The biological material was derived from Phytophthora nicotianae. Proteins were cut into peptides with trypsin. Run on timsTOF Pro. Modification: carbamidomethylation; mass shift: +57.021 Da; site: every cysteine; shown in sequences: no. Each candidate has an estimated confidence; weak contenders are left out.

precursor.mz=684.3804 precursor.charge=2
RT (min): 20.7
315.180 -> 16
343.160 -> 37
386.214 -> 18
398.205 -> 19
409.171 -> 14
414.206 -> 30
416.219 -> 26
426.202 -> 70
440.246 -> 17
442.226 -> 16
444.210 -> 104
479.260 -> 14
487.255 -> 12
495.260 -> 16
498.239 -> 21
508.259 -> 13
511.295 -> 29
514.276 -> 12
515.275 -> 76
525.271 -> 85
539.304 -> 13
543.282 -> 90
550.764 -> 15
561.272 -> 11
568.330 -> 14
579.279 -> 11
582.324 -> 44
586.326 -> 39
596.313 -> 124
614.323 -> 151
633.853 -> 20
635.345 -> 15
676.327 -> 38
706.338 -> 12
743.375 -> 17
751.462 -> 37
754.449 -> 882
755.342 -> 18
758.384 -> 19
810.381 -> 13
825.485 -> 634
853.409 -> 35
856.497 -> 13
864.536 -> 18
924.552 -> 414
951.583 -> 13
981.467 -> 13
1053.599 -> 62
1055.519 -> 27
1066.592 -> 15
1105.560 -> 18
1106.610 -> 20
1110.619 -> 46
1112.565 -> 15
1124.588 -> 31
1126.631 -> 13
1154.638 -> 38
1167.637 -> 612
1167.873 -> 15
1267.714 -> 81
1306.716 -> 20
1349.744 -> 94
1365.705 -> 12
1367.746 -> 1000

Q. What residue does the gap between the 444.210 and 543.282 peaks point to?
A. Gap 99.072: valine (V), residue mass 99.068.

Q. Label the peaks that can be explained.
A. 754.449 y(8); 825.485 y(9) +A; 924.552 y(10) +V; 1053.599 y(11) +E; 1110.619 y(12) +G; 1167.637 y(13) +G; 633.853 y(14)^2 +V; 444.210 b(5); 543.282 b(6) +V; 614.323 b(7) +A; 1124.588 b(13); 426.202 b(5)-H2O; 525.271 b(6)-H2O; 596.313 b(7)-H2O; 343.160 int(VGGE)

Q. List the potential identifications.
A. TVGGEVAPASALAPK, high

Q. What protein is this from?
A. 60S ribosomal protein L12 (AM587_10011388, W2JZT4), residues 17 to 31.

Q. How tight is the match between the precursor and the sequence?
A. The calculated m/z equals 684.3801; accordingly, the error equals +0.5 ppm.